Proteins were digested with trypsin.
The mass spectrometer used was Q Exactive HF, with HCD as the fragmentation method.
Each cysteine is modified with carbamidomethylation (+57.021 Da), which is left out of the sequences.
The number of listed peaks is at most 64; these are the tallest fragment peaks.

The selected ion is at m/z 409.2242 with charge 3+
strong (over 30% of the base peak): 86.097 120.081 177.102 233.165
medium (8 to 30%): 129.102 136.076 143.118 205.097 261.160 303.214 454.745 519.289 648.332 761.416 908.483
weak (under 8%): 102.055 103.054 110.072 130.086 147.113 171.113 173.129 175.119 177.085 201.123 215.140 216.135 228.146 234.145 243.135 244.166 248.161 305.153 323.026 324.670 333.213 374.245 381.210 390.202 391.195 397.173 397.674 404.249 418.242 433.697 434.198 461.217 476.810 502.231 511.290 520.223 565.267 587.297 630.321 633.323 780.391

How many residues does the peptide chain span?
It has 10 residues.

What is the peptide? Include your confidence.
GFIFLETDRK
Certainty: high

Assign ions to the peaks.
120.081: immonium F
177.102: a2
233.165: internal FI-28
86.097: immonium L/I
648.332: y5
761.416: y6
261.160: internal FI
519.289: y4
129.102: y1-18
205.097: b2
454.745: y7(2+)
303.214: y2
908.483: y7
381.210: y6(2+)
147.113: y1
630.321: y5-18
130.086: y1-17
215.140: internal LE-28
243.135: internal LE
511.290: y8(2+)
418.242: y3
374.245: internal IFL
102.055: immonium E
324.670: y5(2+)
390.202: internal FLE

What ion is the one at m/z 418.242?
The peak at m/z 418.242 belongs to y3, i.e. the last 3 residues (DRK), charge 1+.